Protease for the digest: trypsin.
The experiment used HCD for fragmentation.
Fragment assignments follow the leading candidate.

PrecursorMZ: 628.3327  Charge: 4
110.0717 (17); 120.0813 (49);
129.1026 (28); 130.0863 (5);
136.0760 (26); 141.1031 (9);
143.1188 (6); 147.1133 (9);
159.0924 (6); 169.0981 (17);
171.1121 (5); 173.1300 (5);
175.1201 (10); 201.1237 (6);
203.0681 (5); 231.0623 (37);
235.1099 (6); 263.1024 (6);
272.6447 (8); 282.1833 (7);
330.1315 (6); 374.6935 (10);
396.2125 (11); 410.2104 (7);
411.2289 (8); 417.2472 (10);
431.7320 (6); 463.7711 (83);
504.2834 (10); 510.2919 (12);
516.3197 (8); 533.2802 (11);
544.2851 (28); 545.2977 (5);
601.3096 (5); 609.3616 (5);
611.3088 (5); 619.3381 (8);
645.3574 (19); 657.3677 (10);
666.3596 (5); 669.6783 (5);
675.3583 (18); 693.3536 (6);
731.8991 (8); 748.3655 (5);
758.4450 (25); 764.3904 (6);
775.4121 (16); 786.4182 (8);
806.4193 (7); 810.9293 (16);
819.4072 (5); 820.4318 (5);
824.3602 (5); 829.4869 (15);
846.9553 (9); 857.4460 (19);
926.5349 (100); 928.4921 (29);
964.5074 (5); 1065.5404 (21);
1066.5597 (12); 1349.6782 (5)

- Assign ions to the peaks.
  175.12 y1 +R; 544.29 y5; 272.64 y5++; 657.37 y6 +L; 786.42 y7 +E; 857.45 y8 +A; 928.49 y9 +A; 1065.54 y10 +H; 533.28 y10++; 1349.68 y13 +GQV; 675.36 y13++; 731.90 y14++ +I; 775.41 y15++ +S; 810.93 y16++ +A; 669.68 y20+++; 263.10 b2 +FD; 504.28 b4 +KI; 748.37 b6 +PM[Oxidation]; 374.69 b6++; 819.41 b7 +A; 410.21 b7++; 601.31 b12-NH3++; 235.11 a2; 110.07 imm. H; 120.08 imm. F

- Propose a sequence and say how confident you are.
  FDKIPM[Oxidation]AAASIGQVHAAELPSGQR (0.90)